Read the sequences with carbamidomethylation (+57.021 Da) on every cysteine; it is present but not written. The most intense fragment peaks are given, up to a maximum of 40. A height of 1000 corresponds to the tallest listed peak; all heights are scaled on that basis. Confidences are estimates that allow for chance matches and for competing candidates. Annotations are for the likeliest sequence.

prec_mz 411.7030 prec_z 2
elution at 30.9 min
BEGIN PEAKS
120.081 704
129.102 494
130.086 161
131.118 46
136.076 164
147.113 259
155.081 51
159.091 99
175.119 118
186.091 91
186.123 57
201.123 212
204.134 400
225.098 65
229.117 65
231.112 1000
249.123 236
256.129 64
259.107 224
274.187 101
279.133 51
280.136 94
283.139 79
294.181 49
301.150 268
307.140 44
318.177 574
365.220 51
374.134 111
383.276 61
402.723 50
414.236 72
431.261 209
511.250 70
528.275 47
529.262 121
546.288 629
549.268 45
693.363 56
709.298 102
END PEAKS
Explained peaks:
147.113  y1
204.134  y2
318.177  y3
431.261  y4
546.288  y5
693.363  y6
129.102  y1-H2O
130.086  y1-NH3
186.123  y2-H2O
301.150  y3-NH3
414.236  y4-NH3
528.275  y5-H2O
529.262  y5-NH3
259.107  b2-H2O
374.134  b3-H2O
249.123  a2
201.123  int(DI-CO)
229.117  int(DI)
120.081  immonium F
Assignment: EFDINGK (near certain, 99%)
Modifications: none | Formula: C36H55N9O13 | Calculated mass: 821.3919 Da | Precursor mass error: -0.6 ppm | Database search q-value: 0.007 | Neutral mass: 821.391 Da

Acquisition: The origin of the sample is Dicentrarchus labrax. Conditions of this sample: material: blood serum. Proteins were proteolysed with trypsin. For these measurements the instrument was Orbitrap Exploris 480.